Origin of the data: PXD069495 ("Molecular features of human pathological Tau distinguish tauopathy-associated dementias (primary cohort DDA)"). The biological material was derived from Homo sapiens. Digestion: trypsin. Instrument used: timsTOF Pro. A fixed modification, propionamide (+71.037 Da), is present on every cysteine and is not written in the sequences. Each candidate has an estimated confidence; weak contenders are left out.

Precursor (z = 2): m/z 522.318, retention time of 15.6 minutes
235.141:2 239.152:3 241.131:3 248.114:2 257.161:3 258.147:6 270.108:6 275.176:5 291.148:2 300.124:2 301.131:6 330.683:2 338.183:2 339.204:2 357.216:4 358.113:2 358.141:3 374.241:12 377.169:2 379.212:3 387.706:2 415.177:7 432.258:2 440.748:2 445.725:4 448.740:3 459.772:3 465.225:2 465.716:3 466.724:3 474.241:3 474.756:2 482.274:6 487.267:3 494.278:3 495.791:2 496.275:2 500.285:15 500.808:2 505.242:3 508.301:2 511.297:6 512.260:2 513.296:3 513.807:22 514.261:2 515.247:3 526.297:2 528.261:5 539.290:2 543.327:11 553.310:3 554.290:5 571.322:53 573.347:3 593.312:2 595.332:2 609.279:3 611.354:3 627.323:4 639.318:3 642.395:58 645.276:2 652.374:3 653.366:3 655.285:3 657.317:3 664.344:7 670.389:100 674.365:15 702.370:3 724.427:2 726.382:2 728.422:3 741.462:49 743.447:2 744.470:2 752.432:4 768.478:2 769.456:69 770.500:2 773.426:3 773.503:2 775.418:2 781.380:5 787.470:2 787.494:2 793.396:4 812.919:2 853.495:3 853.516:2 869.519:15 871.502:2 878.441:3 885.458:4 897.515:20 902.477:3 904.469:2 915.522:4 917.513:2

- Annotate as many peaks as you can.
  y(2)-18 = 257.161, y(2)-17 = 258.147, y(2) = 275.176, y(3)-17 = 357.216, y(3) = 374.241, b(8)-17(2+) = 440.748, b(4)-18 = 482.274, b(4) = 500.285, prec-17(2+) = 513.807, a(5) = 543.327, b(5)-18 = 553.310, b(5)-17 = 554.290, b(5) = 571.322, a(6) = 642.395, b(6)-18 = 652.374, b(6)-17 = 653.366, b(6) = 670.389, y(7)-17 = 741.462, b(7)-17 = 752.432, b(7) = 769.456, y(8)-18 = 869.519, b(8) = 897.515

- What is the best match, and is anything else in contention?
  RELTAVVQK
Confidence in the match: confident

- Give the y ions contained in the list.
  y2 and y3.

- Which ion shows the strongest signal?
  m/z 670.389 is identified as b(6), representing the first 6 residues (RELTAV), charge 1+.

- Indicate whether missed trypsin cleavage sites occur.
  Cleavage was missed after R1, for a total of 1.

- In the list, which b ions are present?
  b4, b5, b6, b7 and b8.